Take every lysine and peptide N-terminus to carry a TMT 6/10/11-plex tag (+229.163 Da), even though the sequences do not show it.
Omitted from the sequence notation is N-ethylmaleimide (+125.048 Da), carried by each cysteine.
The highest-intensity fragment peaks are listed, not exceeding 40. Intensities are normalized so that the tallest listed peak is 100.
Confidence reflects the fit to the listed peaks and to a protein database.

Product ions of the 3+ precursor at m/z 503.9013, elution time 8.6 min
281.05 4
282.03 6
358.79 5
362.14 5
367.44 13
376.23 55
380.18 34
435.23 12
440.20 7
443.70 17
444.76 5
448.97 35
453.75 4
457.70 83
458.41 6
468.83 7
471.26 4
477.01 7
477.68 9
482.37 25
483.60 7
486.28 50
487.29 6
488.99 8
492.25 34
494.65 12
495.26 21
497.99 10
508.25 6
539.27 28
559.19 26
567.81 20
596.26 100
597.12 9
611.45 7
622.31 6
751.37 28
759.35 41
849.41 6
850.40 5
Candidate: YDNEYGYSNR
Estimated confidence: near certain, 99%
Modified residues: only the fixed ones; Formula: C63[13C]4H93N16[15N]O23; Calculated mass: 1508.6735 Da; Explained intensity: 71%; Measured neutral mass: 1508.682 Da; Cleavage: one end was not made by the enzyme
Peak annotations:
376.23: y3
539.27: y4
596.26: y5
759.35: y6
380.18: y6 2+
559.19: y9 2+
508.25: b2
622.31: b3
751.37: b4
457.70: b5 2+
486.28: b6 2+
567.81: b7 2+
611.45: b8 2+
448.97: b5-H2O 2+
477.68: b6-H2O 2+ or b6-NH3 2+
497.99: p-H2O 3+
597.12: y5 iso1

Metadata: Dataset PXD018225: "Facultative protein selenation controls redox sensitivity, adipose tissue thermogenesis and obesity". The sample originates from Mus musculus. The proteins were cleaved with trypsin. Precursors were fragmented using CID; instrument: LTQ Orbitrap Velos. Fragment m/z values are accurate only to about 0.5.